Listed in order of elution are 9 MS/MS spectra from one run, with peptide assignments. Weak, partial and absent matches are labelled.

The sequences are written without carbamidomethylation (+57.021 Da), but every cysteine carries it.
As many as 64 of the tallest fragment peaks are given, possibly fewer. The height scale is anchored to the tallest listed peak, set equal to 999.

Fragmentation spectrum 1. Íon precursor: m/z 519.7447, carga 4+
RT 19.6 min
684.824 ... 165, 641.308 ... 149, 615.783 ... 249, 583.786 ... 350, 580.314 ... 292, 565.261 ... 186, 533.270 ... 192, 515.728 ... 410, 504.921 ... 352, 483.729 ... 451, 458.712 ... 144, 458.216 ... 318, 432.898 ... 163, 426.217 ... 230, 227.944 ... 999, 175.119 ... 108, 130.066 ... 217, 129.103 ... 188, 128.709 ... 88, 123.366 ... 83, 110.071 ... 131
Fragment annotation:
ion	m/z
y8-CH4SO(2+)	483.729
y8(2+)	515.728
y10-CH4SO(2+)	583.786
y7(2+)	458.216
y10(2+)	615.783
y7-CH4SO(2+)	426.217
y9(2+)	565.261
imm(H)	110.071
y1	175.119
Sequence: KVEWTSDTVDNEHM[+15.9949]GRR (prob. 90%)
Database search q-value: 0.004
From protein: E3 ubiquitin-protein ligase PPP1R11 (PPP1R11, G5AKF1)
Organism: Heterocephalus glaber
Precursor neutral mass: 2074.950 Da
Residues the ladder does not order: K1-D7, N11-R16

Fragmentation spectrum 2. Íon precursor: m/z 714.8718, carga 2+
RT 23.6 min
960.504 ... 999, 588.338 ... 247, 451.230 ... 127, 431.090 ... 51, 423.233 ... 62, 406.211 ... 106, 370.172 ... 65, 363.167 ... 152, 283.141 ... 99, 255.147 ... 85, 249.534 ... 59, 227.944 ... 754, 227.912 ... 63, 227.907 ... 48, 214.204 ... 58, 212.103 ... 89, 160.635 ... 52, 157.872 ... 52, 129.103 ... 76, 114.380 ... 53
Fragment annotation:
ion	m/z
y10	960.504
y6	588.338
b6-H2O	451.230
b4	283.141
b3	212.103
a4	255.147
y1-H2O	129.103
b5	370.172
Sequence: GGPASVPSTSPGTSVK (prob. 90%)
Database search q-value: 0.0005
Precursor neutral mass: 1427.729 Da
Residues the ladder does not order: G1-P3, P7-S10, P11-K16

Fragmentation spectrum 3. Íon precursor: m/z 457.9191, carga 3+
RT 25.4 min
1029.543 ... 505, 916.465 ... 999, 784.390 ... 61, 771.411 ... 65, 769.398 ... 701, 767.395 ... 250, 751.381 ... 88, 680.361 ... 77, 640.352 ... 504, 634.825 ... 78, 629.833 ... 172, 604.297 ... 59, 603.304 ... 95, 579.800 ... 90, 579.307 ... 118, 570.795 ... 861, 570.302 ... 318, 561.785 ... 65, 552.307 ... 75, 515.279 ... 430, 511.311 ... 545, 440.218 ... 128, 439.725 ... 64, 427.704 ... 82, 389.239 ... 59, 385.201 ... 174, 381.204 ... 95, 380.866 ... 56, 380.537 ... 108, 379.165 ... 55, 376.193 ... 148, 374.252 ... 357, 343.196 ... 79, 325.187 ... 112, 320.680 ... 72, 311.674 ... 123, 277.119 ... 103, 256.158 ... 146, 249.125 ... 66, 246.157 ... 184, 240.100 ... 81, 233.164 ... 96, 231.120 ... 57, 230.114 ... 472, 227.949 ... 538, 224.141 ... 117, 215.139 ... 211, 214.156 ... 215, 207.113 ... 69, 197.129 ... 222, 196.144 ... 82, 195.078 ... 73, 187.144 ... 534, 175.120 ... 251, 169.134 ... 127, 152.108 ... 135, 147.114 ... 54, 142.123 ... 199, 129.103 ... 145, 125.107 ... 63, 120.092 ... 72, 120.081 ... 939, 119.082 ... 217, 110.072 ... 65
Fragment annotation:
ion	m/z
y7	916.465
imm(F)	120.081
y9-NH3(2+)	570.795
y6	769.398
y4	511.311
a2	187.144
y8	1029.543
y5	640.352
TQ internal	230.114
y8(2+)	515.279
y3	374.252
y9-H2O(2+)	570.302
y1	175.120
b2-H2O	197.129
b2	215.139
y2	246.157
y6(2+)	385.201
y10(2+)	629.833
y6-H2O(2+)	376.193
y4(2+)	256.158
y5-H2O(2+)	311.674
y9(2+)	579.307
b3-H2O	325.187
FE internal	277.119
y6-H2O	751.381
b3	343.196
y5(2+)	320.680
FE-CO internal	249.125
imm(H)	110.072
Sequence: LTQLFEEHKAR (prob. 99%)
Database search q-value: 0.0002
Precursor neutral mass: 1370.735 Da
Residues the ladder does not order: none

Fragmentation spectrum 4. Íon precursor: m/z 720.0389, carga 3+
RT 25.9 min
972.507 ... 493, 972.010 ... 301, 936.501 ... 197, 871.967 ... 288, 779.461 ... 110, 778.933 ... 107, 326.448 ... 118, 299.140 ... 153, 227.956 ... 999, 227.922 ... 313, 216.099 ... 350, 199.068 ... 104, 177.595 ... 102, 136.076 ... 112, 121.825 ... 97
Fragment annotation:
ion	m/z
y17(2+)+i	972.507
b2	216.099
y17(2+)	972.010
y15(2+)	871.967
y16(2+)	936.501
y13(2+)	778.933
b2-NH3	199.068
Sequence: SQAEGEVLEQKAKDEQLQK (prob. 60%)
Precursor neutral mass: 2157.095 Da

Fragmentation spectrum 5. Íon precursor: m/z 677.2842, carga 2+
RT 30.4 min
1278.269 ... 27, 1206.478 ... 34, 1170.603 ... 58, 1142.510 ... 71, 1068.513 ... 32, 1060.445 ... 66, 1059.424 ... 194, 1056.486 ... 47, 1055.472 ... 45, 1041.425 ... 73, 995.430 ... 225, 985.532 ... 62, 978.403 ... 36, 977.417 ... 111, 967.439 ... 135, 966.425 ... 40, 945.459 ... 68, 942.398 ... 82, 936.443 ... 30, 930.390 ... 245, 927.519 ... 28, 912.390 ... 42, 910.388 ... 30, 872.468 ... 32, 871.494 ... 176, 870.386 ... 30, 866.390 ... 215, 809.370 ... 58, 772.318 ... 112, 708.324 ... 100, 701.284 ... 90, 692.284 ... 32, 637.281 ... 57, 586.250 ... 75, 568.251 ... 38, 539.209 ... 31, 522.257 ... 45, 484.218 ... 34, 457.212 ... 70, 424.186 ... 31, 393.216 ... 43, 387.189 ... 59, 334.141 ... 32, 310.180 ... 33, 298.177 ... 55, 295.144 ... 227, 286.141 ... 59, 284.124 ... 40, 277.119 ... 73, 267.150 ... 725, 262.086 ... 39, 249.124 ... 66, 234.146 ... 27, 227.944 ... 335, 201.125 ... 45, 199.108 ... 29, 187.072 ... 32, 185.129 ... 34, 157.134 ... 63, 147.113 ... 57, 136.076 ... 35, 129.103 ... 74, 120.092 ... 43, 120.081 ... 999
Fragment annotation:
ion	m/z
imm(F)	120.081
a2	267.150
y8	930.390
b2	295.144
y9-CH4SO	995.430
y8-CH4SO	866.390
y9	1059.424
y6	772.318
y6-CH4SO	708.324
y5	701.284
y4	586.250
y1-H2O	129.103
y9-H2O	1041.425
FE internal	277.119
y3	457.212
FE-CO internal	249.124
y7-CH4SO	809.370
y1	147.113
y5-CH4SO	637.281
y4-CH4SO	522.257
y3-CH4SO	393.216
y8-H2O	912.390
y4-H2O	568.251
imm(Y)	136.076
y10	1206.478
y2	310.180
FEG internal	334.141
EG internal	187.072
b3	424.186
Sequence: FFEGTADEM[+15.9949]YK (prob. 90%)
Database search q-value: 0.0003
From protein: Hydroxyacylglutathione hydrolase, mitochondrial (Hagh, A0A0A7HSI1)
Organism: Heterocephalus glaber
Precursor neutral mass: 1352.554 Da
Residues the ladder does not order: G4-T5

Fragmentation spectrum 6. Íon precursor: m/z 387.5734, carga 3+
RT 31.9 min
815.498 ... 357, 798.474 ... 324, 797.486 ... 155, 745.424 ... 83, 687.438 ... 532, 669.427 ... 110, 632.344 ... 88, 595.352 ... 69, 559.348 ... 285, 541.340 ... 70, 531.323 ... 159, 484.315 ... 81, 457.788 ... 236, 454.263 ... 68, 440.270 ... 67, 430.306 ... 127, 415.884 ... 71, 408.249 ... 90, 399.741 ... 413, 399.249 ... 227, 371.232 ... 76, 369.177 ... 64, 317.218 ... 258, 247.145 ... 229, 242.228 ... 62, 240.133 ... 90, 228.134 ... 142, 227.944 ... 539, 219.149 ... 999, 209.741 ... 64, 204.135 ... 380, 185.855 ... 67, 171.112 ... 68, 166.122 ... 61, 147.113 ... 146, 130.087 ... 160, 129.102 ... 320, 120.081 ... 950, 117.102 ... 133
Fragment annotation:
ion	m/z
a2	219.149
imm(F)	120.081
y6	687.438
y7-NH3(2+)	399.741
y2	204.135
y7	815.498
y7-NH3	798.474
y1-H2O	129.102
y5	559.348
y3	317.218
y8(2+)	457.788
b2	247.145
y7-H2O(2+)	399.249
y1-NH3	130.087
y9(2+)	531.323
y7-H2O	797.486
y1	147.113
VQ internal	228.134
y4	430.306
y6-H2O	669.427
y7(2+)	408.249
KEIL internal	484.315
KEI internal	371.232
y5-H2O	541.340
LG internal	171.112
Sequence: VFVQKEILGK (prob. 99%)
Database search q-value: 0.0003
From protein: 4-trimethylaminobutyraldehyde dehydrogenase (ALDH9A1, G5AQ32)
Organism: Heterocephalus glaber
Precursor neutral mass: 1159.698 Da
Residues the ladder does not order: none

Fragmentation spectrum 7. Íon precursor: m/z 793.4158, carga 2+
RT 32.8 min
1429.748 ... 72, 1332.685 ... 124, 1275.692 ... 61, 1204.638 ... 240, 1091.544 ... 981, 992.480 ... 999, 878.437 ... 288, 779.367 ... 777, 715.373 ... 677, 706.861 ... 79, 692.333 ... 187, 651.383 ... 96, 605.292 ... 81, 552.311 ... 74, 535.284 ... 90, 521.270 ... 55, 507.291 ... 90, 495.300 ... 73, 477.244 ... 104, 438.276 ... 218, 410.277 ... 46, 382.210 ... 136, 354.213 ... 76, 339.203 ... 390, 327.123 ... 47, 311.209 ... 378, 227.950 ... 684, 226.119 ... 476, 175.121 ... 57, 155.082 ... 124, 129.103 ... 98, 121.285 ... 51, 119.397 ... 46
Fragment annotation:
ion	m/z
y9	992.480
y10	1091.544
y7	779.367
y14(2+)	715.373
PGA internal	226.119
PGAI internal	339.203
y8	878.437
y11	1204.638
PGAIV internal	438.276
y6	692.333
b5	382.210
PG internal	155.082
y13	1332.685
y4	477.244
a2	129.103
y5	605.292
y14-NH3(2+)	706.861
a5	354.213
b6	495.300
y14	1429.748
y1	175.121
Sequence: GVPGAIVNVSSQSSQR (prob. 90%)
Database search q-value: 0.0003
Precursor neutral mass: 1584.817 Da
Residues the ladder does not order: G1-V2, G4-A5, S13-Q15

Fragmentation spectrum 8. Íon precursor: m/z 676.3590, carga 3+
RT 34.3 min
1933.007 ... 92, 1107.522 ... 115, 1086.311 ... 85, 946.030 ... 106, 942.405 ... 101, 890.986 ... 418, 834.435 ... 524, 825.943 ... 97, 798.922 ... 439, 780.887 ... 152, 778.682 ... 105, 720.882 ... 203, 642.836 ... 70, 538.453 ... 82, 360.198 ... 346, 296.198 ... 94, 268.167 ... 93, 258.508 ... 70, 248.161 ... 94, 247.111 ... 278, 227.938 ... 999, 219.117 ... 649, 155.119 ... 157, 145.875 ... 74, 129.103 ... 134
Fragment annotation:
ion	m/z
a2	219.117
y16(2+)	834.435
y15(2+)	798.922
y17(2+)	890.986
b3	360.198
b2	247.111
y13(2+)	720.882
y1-H2O	129.103
b3-CH4SO	296.198
y2	248.161
y11(2+)	642.836
Sequence: M[+15.9949]VLAGVGVEHDRLVESATK (prob. 90%)
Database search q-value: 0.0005
Precursor neutral mass: 2026.055 Da
Residues the ladder does not order: M1-V2, G5-V6, G7-V8, E9-A17, T18-K19

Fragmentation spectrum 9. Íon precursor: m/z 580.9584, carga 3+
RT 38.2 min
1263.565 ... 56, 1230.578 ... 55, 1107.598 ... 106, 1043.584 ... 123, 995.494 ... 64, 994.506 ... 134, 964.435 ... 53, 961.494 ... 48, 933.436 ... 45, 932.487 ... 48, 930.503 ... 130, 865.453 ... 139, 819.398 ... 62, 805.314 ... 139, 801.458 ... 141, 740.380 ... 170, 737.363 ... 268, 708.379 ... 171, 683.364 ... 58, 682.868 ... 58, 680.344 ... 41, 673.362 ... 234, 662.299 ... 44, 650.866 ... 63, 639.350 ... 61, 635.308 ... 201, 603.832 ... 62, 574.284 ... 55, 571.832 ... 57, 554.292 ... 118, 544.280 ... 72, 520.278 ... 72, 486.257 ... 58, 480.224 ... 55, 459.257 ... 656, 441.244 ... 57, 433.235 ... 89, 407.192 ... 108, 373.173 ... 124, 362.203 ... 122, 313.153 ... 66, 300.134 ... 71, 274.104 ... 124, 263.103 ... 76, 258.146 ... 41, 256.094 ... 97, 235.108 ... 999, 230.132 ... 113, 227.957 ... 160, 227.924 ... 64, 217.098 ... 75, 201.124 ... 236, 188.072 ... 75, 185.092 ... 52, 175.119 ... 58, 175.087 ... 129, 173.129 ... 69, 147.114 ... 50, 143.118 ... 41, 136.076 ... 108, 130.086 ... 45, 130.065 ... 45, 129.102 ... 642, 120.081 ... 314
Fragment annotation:
ion	m/z
a2	235.108
imm(F)	120.081
y7	737.363
y7-CH4SO	673.362
y8-CH4SO	801.458
y8	865.453
y9	994.506
y9-CH4SO	930.503
y10-CH4SO	1043.584
y10(2+)	554.292
y10	1107.598
y8(2+)	433.235
b2	263.103
y13-CH4SO(2+)	650.866
y11(2+)	603.832
y12(2+)	639.350
y13(2+)+i	683.364
y1	175.119
y13(2+)	682.868
y11-CH4SO(2+)	571.832
y4	480.224
y6	680.344
SAV internal	258.146
Sequence: DFNSAVLEKGSLSAM[+15.9949]R (prob. 99%)
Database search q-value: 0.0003
From protein: Glutathione S-transferase kappa (Gstk1, A0AAX6RII6)
Organism: Heterocephalus glaber
Precursor neutral mass: 1739.853 Da
Residues the ladder does not order: D1-F2, S11-L12, S13-M15

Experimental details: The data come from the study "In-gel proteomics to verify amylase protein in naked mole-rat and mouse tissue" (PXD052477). The study covers Mus musculus and Heterocephalus glaber. Experimental condition: extract: in-gel tryptic digest. Enzymatic digestion was performed using trypsin. Acquired on Orbitrap Exploris 480 with HCD.